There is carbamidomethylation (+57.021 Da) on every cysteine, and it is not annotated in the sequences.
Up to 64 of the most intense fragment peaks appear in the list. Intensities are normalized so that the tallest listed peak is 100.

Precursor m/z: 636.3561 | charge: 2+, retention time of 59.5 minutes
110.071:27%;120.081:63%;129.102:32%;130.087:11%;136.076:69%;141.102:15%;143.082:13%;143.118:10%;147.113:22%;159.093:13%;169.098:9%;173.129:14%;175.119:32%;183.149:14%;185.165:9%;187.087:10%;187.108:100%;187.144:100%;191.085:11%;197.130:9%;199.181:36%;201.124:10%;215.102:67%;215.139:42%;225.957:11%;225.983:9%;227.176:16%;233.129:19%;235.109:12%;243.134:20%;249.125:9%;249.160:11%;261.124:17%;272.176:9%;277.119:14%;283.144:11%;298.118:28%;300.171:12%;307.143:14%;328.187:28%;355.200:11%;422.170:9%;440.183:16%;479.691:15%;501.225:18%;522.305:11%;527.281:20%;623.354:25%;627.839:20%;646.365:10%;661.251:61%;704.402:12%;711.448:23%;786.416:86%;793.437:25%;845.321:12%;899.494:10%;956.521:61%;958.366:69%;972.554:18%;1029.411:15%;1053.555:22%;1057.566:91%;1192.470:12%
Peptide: TLTGIYTSFLR
Confidence: 0.99
Calculated mass: 1270.6921 Da
Precursor error: +4.3 ppm
Explained intensity: 38%
Fragment assignments: 120.081 -> immonium F | 136.076 -> immonium Y | 175.119 -> y1+ | 187.144 -> a2+ | 197.130 -> b2-H2O+ | 215.139 -> b2+ | 355.200 -> b4-H2O+ | 522.305 -> y4+ | 623.354 -> y5+ | 627.839 -> parent-NH3++ | 786.416 -> y6+ | 899.494 -> y7+ | 956.521 -> y8+ | 1057.566 -> y9+

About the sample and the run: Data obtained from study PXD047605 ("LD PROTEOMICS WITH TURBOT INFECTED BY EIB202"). The sample was taken from Scophthalmus maximus. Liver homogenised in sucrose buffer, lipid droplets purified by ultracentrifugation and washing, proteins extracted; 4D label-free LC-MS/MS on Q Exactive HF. The sample: material: liver lipid droplets; time: 48 hours post-injection; treatment: PBS injection (control). The digestion used trypsin. Mass spectrometer: Q Exactive HF. Fragmentation method: HCD.